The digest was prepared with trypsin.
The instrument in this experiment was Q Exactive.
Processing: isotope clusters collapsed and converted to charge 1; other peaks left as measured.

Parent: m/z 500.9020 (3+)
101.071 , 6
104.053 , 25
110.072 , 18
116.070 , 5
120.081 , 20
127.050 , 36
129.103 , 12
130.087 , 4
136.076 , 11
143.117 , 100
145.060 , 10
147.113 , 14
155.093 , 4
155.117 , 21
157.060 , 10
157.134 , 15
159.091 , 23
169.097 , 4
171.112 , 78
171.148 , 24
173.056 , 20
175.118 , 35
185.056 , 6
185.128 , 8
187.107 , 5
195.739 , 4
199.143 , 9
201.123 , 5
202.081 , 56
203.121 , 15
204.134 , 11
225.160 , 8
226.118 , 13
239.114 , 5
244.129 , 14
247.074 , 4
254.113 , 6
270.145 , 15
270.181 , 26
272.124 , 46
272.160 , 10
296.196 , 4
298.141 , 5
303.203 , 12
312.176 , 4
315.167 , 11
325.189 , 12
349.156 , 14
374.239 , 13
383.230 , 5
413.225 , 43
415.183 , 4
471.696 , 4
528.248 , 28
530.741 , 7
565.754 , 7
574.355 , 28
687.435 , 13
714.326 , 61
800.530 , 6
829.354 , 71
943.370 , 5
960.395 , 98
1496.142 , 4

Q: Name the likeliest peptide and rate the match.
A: GDVVAVMDWDTHR - very strong

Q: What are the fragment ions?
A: imm(M) = 104.053, imm(H) = 110.072, internal VA-28 = 143.117, a2 = 145.060, imm(W) = 159.091, internal VA = 171.112, internal VV-28 = 171.148, b2 = 173.056, y1 = 175.118, internal VV = 199.143, internal TH = 239.114, a3 = 244.129, internal MD = 247.074, b3-18 = 254.113, internal VVA = 270.181, b3 = 272.124, y2 = 312.176, y5-17^2 = 349.156, y3 = 413.225, y6^2 = 415.183, y7-18^2 = 471.696, y4 = 528.248, y9^2 = 565.754, y5 = 714.326, y6 = 829.354, y7-17 = 943.370, y7 = 960.395

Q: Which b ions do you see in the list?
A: b2 and b3.

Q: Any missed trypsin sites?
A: No, none.

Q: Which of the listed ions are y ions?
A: y1, y2, y3, y4, y5, y6, y7 and y9.

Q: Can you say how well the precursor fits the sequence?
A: Since the calculated m/z is 500.9015, the error works out to +1.0 ppm.